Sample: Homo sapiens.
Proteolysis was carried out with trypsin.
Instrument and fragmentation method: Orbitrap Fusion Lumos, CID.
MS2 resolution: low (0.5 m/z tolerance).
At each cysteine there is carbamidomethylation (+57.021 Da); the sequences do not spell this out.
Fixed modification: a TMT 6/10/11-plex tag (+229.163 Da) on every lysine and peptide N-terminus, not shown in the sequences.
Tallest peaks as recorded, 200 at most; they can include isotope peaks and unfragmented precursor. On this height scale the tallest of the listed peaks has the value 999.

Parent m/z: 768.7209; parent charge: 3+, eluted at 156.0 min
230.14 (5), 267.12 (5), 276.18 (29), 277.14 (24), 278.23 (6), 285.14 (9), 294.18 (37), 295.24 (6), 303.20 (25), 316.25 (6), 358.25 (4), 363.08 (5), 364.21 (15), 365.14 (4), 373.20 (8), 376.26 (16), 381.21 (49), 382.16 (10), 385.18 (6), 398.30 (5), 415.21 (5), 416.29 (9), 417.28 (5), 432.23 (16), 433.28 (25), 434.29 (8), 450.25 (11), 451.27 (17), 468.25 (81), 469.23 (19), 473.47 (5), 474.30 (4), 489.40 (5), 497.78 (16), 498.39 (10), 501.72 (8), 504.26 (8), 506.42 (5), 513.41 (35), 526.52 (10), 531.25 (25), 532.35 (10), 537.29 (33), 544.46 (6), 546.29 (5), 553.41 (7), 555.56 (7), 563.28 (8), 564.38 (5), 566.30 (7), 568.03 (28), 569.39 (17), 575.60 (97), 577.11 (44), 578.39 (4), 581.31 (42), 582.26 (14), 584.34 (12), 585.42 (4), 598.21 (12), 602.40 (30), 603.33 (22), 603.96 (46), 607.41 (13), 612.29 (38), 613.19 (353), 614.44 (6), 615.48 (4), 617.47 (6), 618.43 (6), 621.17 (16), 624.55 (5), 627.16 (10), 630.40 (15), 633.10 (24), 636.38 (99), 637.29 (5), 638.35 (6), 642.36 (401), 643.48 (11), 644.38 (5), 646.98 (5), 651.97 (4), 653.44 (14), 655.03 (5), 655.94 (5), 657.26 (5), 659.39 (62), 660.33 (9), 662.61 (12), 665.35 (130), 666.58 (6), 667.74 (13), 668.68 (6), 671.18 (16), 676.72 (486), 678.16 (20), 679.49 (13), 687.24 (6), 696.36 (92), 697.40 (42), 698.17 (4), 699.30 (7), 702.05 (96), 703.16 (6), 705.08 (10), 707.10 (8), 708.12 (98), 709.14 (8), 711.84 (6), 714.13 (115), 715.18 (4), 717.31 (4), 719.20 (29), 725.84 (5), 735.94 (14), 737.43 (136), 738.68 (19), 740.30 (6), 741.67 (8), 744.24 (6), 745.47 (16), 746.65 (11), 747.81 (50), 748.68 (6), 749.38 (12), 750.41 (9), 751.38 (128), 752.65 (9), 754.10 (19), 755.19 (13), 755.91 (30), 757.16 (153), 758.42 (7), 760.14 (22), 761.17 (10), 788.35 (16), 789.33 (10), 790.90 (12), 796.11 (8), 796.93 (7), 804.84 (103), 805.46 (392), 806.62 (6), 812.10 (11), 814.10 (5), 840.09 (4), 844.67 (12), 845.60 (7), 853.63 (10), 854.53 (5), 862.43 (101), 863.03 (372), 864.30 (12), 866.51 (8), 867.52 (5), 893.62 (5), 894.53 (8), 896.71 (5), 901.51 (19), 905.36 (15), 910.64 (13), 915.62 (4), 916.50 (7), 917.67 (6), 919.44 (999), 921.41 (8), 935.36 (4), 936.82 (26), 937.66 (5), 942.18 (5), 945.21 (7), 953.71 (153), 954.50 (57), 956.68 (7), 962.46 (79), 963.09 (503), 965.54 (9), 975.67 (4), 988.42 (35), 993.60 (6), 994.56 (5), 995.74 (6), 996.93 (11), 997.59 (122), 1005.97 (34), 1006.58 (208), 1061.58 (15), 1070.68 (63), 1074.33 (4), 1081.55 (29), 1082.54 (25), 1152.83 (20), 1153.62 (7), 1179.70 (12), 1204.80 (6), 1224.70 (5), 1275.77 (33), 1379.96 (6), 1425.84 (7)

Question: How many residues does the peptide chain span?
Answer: 19 residues.

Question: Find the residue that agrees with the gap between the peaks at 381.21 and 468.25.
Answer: It works out to 87.04, which fits serine (S) (residue mass 87.03).

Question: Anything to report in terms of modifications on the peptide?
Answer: Negative.

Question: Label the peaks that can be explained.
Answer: 276.18 y2-H2O | 294.18 y2 | 381.21 y3 | 382.16 y3 isotope | 468.25 y4 | 469.23 y4 isotope | 577.11 b9^2+ | 581.31 y5 | 582.26 y5 isotope | 612.29 b10^2+ | 676.72 b11^2+ | 696.36 y6 | 697.40 y6 isotope | 751.38 b5 | 804.84 b13^2+ | 862.43 b14^2+ | 919.44 b15^2+ | 962.46 b16^2+ | 1005.97 b17^2+ | 1081.55 y9 | 1082.54 y9 isotope

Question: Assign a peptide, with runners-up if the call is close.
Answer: AVTLHDQGTAQWADLSSQF
Probability correct: 0.99